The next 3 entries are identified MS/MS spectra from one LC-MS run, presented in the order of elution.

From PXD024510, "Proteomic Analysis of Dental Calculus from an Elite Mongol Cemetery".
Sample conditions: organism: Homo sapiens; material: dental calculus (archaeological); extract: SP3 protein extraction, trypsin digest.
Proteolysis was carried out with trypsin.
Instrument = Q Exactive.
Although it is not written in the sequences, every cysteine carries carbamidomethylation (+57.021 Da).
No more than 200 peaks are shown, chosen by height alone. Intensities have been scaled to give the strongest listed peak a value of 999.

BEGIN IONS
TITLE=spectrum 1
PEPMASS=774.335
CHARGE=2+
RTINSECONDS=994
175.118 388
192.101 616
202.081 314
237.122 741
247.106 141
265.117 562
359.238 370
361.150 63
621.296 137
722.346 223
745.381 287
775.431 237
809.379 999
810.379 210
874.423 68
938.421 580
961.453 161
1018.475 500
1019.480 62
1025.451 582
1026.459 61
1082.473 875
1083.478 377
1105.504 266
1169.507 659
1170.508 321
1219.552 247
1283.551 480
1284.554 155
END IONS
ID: YTNSGSESTM(ox)DAIR - firm
Identified fragments: 175.12 [y1], 202.08 [internal NS], 237.12 [a2], 247.11 [b2-18], 265.12 [b2], 359.24 [y3], 361.15 [b3-18], 621.30 [y5], 722.35 [y6], 745.38 [y7-64], 809.38 [y7], 810.38 [y7 M+1], 874.42 [y8-64], 938.42 [y8], 961.45 [y9-64], 1018.48 [y10-64], 1019.48 [y10-64 M+1], 1025.45 [y9], 1026.46 [y9 M+1], 1082.47 [y10], 1083.48 [y10 M+1], 1105.50 [y11-64], 1169.51 [y11], 1170.51 [y11 M+1], 1219.55 [y12-64], 1283.55 [y12], 1284.55 [y12 M+1]

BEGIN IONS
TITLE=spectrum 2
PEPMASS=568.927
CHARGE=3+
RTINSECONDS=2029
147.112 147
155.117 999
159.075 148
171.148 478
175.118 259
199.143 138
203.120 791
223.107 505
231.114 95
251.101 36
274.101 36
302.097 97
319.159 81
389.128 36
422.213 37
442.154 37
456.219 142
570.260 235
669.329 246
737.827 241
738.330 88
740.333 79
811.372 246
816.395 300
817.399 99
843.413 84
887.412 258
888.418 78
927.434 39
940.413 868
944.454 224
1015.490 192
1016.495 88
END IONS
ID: VMSADDAAQFVNHGDK - firm
Identified fragments: 147.11 [y1], 203.12 [a2], 231.11 [b2], 274.10 [internal SAD], 302.10 [internal ADD], 319.16 [y3], 389.13 [internal SADD], 456.22 [y4], 669.33 [y6], 737.83 [y14^2+], 738.33 [y14^2+ M+1], 816.40 [y7], 817.40 [y7 M+1], 927.43 [y8-17], 944.45 [y8], 1015.49 [y9], 1016.50 [y9 M+1]

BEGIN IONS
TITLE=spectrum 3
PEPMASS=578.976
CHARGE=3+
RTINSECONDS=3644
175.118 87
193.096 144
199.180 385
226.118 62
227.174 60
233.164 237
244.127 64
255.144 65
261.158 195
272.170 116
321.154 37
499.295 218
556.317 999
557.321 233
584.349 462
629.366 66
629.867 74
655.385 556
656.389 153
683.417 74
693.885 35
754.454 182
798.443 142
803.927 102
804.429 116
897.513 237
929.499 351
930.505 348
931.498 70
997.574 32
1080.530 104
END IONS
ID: GAGYEFIDKVVGGAVPR - firm
Identified fragments: 175.12 [y1], 233.16 [internal FI-28], 244.13 [internal DK], 255.14 [y2-17], 261.16 [internal FI], 272.17 [y2], 499.30 [y5], 556.32 [y6], 557.32 [y6 M+1], 629.37 [y12^2+], 629.87 [y12^2+ M+1], 655.39 [y7], 656.39 [y7 M+1], 693.89 [y13^2+], 754.45 [y8], 803.93 [y15^2+], 804.43 [y15^2+ M+1], 997.57 [y10], 1080.53 [b10]